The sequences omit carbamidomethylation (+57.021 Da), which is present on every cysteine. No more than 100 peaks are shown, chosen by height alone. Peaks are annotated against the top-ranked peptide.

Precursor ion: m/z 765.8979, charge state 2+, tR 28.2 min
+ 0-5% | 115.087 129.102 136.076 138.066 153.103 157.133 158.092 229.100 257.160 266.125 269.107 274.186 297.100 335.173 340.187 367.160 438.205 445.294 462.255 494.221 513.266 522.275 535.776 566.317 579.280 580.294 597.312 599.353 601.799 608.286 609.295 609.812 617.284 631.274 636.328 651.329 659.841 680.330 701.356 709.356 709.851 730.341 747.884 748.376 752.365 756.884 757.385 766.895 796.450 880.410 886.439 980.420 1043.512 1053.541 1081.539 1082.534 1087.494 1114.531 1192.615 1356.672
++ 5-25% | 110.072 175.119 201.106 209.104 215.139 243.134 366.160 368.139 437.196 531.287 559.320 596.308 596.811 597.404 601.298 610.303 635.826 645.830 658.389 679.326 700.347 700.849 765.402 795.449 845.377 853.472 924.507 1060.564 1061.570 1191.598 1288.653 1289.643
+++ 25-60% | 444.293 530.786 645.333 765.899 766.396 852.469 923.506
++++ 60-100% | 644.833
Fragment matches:
175.119 → y_1 +R
274.186 → y_2 +V
444.293 → y_4 +GL
559.320 → y_5 +D
658.389 → y_6 +V
795.449 → y_7 +H
852.469 → y_8 +G
923.506 → y_9 +A
462.255 → y_9++
1060.564 → y_10 +H
530.786 → y_10++
1191.598 → y_11 +M
596.308 → y_11++
1288.653 → y_12 +P
644.833 → y_12++
709.356 → y_13++ +E
243.134 → b_2 +LE
340.187 → b_3 +P
608.286 → b_5 +MH
679.326 → b_6 +A
1087.494 → b_10
1356.672 → b_13 +GLV
158.092 → y_1-NH3
257.160 → y_2-NH3
522.275 → y_10-NH3++
635.826 → y_12-H2O++
700.347 → y_13-H2O++
215.139 → a_2
580.294 → a_5
651.329 → a_6
756.884 → precursor-H2O++
757.385 → precursor-NH3++
765.899 → precursor++
201.106 → PM-CO internal
209.104 → HA internal
229.100 → PM internal
266.125 → HAG internal
269.107 → MH internal
366.160 → PMH internal
437.196 → PMHA internal
494.221 → PMHAG internal
631.274 → PMHAGH internal
110.072 → imm(H)
367.160 → PMH internal iso1
445.294 → y_4 iso1
531.287 → y_10++ iso1
596.811 → y_11++ iso1
597.312 → y_11++ iso2
609.295 → b_5 iso1
636.328 → y_12-H2O++ iso1
645.333 → y_12++ iso1
645.830 → y_12++ iso2
680.330 → b_6 iso1
700.849 → y_13-H2O++ iso1
701.356 → y_13-H2O++ iso2
709.851 → y_13++ iso1
766.396 → precursor++ iso1
766.895 → precursor++ iso2
796.450 → y_7 iso1
853.472 → y_8 iso1
924.507 → y_9 iso1
1061.570 → y_10 iso1
Likeliest peptide: LEPMHAGHVDGLVR
How sure: 99%
Mods: none
Elemental formula: C66H107N21O19S
Monoisotopic mass: 1529.7773 Da
Error: +2.6 ppm
Explained intensity: 86%
Source protein: Acetyltransferase (FRAAL4370, Q0RHL4)
Residues: 20-33
Protein's organism: Frankia alni

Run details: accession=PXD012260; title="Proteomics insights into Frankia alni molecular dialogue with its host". Organism(s): Frankia alni ACN14a. The sample: strain: ACN14a. Digested with trypsin. The data come from Q Exactive.